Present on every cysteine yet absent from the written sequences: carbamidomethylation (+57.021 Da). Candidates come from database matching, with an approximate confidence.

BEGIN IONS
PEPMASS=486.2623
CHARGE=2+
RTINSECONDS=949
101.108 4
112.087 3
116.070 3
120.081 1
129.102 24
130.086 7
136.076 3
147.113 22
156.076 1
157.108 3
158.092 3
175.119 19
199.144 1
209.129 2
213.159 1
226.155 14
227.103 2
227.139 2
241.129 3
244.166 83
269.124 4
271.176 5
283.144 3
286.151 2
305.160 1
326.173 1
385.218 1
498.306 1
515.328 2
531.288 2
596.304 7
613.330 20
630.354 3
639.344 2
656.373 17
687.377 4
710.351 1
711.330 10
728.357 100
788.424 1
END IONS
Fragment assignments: {"y1": 147.113, "y2": 244.166, "b2": 286.151, "b3": 385.218, "b4": 498.306, "b5": 613.330, "b6": 728.357, "y1-18": 129.102, "y1-17": 130.086, "y2-18": 226.155, "y2-17": 227.139, "b2-17": 269.124, "b5-17": 596.304, "b6-18": 710.351, "b6-17": 711.330, "VL internal": 213.159, "K immonium": 101.108, "R-17 immonium": 112.087}
Candidates:
1. REVLDDPK 0.99
Chemical formula: C41H70N12O15
Monoisotopic mass: 970.5084 Da
Precursor mass error: +1.7 ppm
Intensity explained: 79%
Bonds covered: 6 of 7
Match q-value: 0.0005
Neutral mass: 970.510 Da
Stretches of unproven order: R1-E2

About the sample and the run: Cleaved with trypsin. The measurements were made on Q Exactive.